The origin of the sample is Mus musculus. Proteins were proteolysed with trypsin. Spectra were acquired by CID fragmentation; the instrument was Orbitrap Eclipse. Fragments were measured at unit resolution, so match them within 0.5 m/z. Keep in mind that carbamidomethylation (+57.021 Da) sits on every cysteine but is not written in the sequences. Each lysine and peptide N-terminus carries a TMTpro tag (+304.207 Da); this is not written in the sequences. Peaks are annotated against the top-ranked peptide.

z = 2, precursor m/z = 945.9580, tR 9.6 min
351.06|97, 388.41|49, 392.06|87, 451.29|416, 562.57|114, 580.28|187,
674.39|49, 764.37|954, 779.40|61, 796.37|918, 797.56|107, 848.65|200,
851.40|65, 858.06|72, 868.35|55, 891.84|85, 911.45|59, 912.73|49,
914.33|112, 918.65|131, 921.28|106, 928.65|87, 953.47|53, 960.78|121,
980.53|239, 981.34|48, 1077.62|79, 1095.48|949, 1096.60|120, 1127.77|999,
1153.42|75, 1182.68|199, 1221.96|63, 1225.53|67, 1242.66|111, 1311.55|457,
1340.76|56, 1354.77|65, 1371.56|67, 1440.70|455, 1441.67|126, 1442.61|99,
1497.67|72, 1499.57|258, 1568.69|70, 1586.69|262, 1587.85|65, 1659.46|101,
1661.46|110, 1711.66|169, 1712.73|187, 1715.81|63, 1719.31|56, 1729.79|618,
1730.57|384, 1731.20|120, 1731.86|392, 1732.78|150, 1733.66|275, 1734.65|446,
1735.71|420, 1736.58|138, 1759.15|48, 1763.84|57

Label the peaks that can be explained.
y1 451.29 | y2 580.28 | y4 796.37 | y5 911.45 | y7 1127.77 | y8 1242.66 | y9 1371.56 | y10 1499.57 | b1 392.06 | b4 764.37 | b5 851.40 | b6 980.53 | b7 1095.48 | b8 1182.68 | b9 1311.55 | b10 1440.70 | y4-NH3 779.40 | y8-NH3 1225.53 | y9-NH3 1354.77 | b7-H2O 1077.62 | y4 isotope 797.56 | b6 isotope 981.34 | b7 isotope 1096.60 | b10 isotope 1441.67

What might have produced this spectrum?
{"SQEDSEDSEEK": "99%"}

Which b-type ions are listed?
b1, b4, b5, b6, b7, b8, b9 and b10.

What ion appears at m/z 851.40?
m/z 851.40 is due to b5, that is, the first 5 residues (SQEDS), charge 1+.

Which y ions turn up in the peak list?
y1, y2, y4, y5, y7, y8, y9 and y10.

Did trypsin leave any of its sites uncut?
None.